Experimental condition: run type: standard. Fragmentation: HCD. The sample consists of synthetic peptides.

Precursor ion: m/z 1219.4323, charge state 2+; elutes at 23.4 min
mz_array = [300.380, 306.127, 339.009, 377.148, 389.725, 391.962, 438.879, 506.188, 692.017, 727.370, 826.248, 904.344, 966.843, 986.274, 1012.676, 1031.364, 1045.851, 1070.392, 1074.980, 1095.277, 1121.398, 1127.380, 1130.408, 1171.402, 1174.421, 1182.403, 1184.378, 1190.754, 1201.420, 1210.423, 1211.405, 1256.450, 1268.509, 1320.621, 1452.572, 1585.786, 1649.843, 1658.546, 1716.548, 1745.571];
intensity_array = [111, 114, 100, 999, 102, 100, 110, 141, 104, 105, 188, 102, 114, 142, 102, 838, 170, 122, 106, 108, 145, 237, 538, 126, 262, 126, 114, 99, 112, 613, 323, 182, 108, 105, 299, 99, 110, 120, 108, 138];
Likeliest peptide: PSYC[+57.0215]GQSC[+57.0215]C[+57.0215]RPVC[+57.0215]C[+57.0215]C[+57.0215]EPTC[+57.0215]
Match probability: 99%
Lower-ranked matches: n/a
Calculated monoisotopic mass: 2436.8506 Da
Mass error: -0.2 ppm
Cleavages seen: 10 of 18
Order not shown by the fragments: P1-S2, C4-Q6, C8-R10, P11-V12, P17-T18
Ions assigned: y(3) at 377.148, b(16)^2+ at 1031.364, p-H2O^2+ at 1210.423, b(18)^2+ at 1130.408, b(12) at 1452.572, y(17)^2+ at 1127.380, y(6) at 826.248, b(10) at 1256.450, y(16)^2+ at 1045.851, b(18)-H2O^2+ at 1121.398, y(7) at 986.274, y(4) at 506.188, y(13) at 1745.571, y(9) at 1182.403, y(12) at 1658.546, b(15)^2+ at 966.843